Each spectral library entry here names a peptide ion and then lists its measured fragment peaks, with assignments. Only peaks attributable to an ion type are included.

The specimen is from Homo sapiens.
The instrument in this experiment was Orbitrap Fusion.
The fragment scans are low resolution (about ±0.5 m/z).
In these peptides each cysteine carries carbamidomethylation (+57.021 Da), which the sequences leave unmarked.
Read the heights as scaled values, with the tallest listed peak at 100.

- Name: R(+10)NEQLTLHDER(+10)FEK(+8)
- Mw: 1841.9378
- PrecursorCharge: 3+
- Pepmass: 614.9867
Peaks
155.1[31] [y1], 269.6[19] [b4++], 376.8[29] [b6++], 410.2[32] [b3], 481.0[27] [y7-H2O++],
489.8[100] [y7++], 520.2[18] [b4-H2O], 538.3[83] [b4], 539.3[21] [b4 M+1], 559.4[23] [b9++],
563.9[22] [b13+++], 597.3[27] [y4], 609.2[57] [precursor-H2O+++], 651.4[43] [b5], 724.4[21] [a6],
726.4[74] [y5], 727.4[24] [y5 M+1], 734.4[45] [b6-H2O], 752.4[59] [b6], 753.4[29] [b6 M+1],
823.4[18] [y6-H2O], 841.4[78] [y6], 865.5[61] [b7], 866.5[28] [b7 M+1], 978.4[73] [y7],
979.4[40] [y7 M+1], 1091.5[31] [y8]
Probability correct: 99%

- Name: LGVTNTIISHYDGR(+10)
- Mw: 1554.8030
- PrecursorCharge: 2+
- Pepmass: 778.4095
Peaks
136.1[19] [Imm-Y], 171.1[28] [b2], 185.1[19] [y1], 225.2[11] [y2-NH3], 242.1[65] [y2 or a3],
270.2[12] [b3], 353.2[10] [b4-H2O], 357.2[10] [y3], 371.2[9] [b4], 520.2[19] [y4],
568.3[13] [b6-H2O], 569.3[15] [b6-NH3], 586.2[8] [b6], 593.4[8] [y10++], 643.9[16] [y11++],
657.3[29] [y5], 681.3[8] [b7-H2O], 682.3[8] [b7-NH3], 744.3[88] [y6], 745.3[21] [y6 M+1],
769.6[10] [precursor-H2O++], 839.4[8] [y7-H2O], 857.4[100] [y7], 858.4[33] [y7 M+1], 970.5[57] [y8],
971.4[22] [y8 M+1], 1018.5[11] [b10-H2O], 1053.5[8] [y9-H2O], 1071.5[43] [y9], 1072.5[22] [y9 M+1],
1168.5[10] [y10-NH3], 1185.5[44] [y10], 1186.5[20] [y10 M+1], 1286.6[34] [y11], 1287.5[19] [y11 M+1]
Probability correct: 99%

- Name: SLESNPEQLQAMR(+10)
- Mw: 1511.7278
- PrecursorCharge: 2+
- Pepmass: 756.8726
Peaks
173.1[46] [a2], 183.1[4] [b2-H2O], 185.1[9] [y1], 201.1[28] [b2], 312.2[5] [b3-H2O],
313.2[8] [b3-NH3], 316.1[4] [y2], 330.2[10] [b3], 387.2[11] [y3], 399.3[5] [b4-H2O],
417.2[3] [b4], 491.9[11] [y8++], 513.2[3] [b5-H2O], 515.2[13] [y4], 628.3[13] [y5],
629.3[3] [y5 M+1], 885.4[9] [y7], 886.4[4] [y7 M+1], 964.5[4] [y8-H2O], 965.4[5] [y8-NH3],
982.5[100] [y8], 983.5[42] [y8 M+1], 1096.5[12] [y9], 1097.6[8] [y9 M+1], 1183.6[25] [y10],
1184.5[13] [y10 M+1], 1312.6[9] [y11], 1313.6[6] [y11 M+1]
Probability correct: 99%

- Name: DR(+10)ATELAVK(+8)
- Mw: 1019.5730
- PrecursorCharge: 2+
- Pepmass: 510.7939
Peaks
137.1[89] [y1-H2O], 155.1[71] [y1], 236.2[6] [y2-H2O], 254.2[25] [y2 or a2], 282.1[7] [b2],
325.2[9] [y3], 438.3[6] [y4], 453.4[18] [y8++], 550.3[7] [y5-NH3], 555.3[5] [a5],
583.2[39] [b5], 584.2[11] [b5 M+1], 668.4[10] [y6], 696.3[43] [b6], 697.3[19] [b6 M+1],
721.4[20] [y7-H2O], 739.4[36] [y7], 740.3[17] [y7 M+1], 767.4[100] [b7], 768.3[45] [b7 M+1],
866.4[23] [b8], 867.4[13] [b8 M+1]
Probability correct: 99%

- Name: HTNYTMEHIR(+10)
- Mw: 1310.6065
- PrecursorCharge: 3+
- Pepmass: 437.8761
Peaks
298.4[56] [y2], 300.3[14] [b5-H2O++], 309.2[27] [b5++], 353.2[44] [b3], 354.3[10] [b3 M+1],
417.3[25] [y3-H2O], 435.3[100] [y3], 488.3[21] [a4], 498.2[18] [b4-H2O], 516.2[38] [b4],
517.3[11] [b4 M+1], 528.3[9] [y8-H2O++], 546.4[29] [y4-H2O], 564.4[86] [y4], 565.3[22] [y4 M+1],
599.3[31] [b5-H2O], 600.3[11] [b5-H2O M+1], 617.3[12] [b5], 695.4[76] [y5], 696.3[25] [y5 M+1],
796.4[41] [y6], 797.4[15] [y6 M+1]
Probability correct: 99%